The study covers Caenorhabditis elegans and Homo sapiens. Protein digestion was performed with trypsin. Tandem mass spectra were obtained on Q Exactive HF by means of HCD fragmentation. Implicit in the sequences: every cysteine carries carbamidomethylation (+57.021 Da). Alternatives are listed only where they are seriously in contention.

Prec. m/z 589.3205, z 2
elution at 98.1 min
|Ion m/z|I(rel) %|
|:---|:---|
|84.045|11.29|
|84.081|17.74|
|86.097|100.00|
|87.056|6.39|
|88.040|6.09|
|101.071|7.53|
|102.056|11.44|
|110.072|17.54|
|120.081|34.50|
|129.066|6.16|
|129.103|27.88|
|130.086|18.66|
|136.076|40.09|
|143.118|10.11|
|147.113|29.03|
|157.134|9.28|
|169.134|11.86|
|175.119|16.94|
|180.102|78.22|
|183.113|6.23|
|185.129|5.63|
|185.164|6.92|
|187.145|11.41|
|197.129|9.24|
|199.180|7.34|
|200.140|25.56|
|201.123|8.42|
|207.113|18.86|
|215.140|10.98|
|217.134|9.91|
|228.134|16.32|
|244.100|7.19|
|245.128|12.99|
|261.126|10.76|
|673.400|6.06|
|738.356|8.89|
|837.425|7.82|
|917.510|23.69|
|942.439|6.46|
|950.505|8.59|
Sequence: LM(ox)PFIENGIK (good)
Mods: oxidation on M2
Molecular formula: C54H88N12O15S
Monoisotopic mass: 1176.6213 Da
Precursor mass error: +4.4 ppm
Bond coverage: 3 of 9
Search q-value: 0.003
Taxon: Caenorhabditis elegans
Neutral mass: 1176.626 Da
Order not shown by the fragments: L1-M2, P3-F4, I5-I9
Fragment ions:
imm(L/I): 86.097
imm(F): 120.081
y1: 147.113
y1-H2O: 129.103
y8: 917.510
y1-NH3: 130.086
imm(K-NH3): 84.081
imm(E): 102.056
imm(E-H2O): 84.045
b2: 261.126
b2-CH4SO: 197.129
imm(N): 87.056
y6: 673.400